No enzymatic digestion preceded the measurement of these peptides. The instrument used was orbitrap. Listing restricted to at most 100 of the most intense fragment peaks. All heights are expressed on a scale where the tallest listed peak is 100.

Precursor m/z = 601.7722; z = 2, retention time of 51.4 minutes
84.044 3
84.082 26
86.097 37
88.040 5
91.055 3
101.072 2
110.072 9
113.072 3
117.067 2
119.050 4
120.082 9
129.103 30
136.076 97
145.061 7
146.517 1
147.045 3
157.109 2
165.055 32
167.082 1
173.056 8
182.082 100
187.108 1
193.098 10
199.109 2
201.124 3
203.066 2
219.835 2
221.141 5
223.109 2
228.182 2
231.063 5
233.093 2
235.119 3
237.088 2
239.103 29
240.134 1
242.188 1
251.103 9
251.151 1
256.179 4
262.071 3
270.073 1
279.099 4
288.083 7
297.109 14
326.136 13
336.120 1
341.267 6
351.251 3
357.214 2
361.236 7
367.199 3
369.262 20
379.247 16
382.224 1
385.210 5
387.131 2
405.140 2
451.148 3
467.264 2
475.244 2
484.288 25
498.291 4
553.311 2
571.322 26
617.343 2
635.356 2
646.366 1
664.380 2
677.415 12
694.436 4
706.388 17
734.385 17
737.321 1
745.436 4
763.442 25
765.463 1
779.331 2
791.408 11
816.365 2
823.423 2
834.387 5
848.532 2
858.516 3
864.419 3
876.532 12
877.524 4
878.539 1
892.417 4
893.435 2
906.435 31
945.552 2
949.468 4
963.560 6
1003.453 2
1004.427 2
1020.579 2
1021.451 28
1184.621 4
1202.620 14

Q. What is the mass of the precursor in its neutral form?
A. First m/z − 1.00728, then × 2: 1201.530 Da.

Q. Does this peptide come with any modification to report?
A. No.

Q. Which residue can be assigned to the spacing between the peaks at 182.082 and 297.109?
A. The gap amounts to 115.027; the matching residue is aspartate (D) at residue mass 115.027.

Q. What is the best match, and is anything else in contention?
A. RVLDSYGDDY, very strong

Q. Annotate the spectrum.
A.
86.10	L/I immonium
88.04	D immonium
136.08	Y immonium
145.06	int GD-CO
173.06	int GD
182.08	y1+
203.07	int DS
223.11	int SY-CO
228.18	a2+
231.06	int DD
233.09	int SY-H2O
251.10	int SY
256.18	b2+
279.10	y2-H2O+
288.08	int GDD
297.11	y2+
336.12	int YGD
341.27	a3+
351.25	b3-H2O+
369.26	b3+
451.15	y4-H2O+
467.26	b4-NH3+
484.29	b4+
553.31	b5-H2O+
571.32	b5+
706.39	a6+
734.39	b6+
791.41	b7+
906.44	b8+
1003.45	b9-H2O+
1004.43	b9-NH3+
Another precursor seems to contribute: KIHPTSVISGY/2 at m/z 601.33, with y2+ 239.10, b2+ 242.19, y3+ 326.14, b3+ 379.25, b6+ 664.38, y8+ 823.42, b8+ 876.53, b9+ 963.56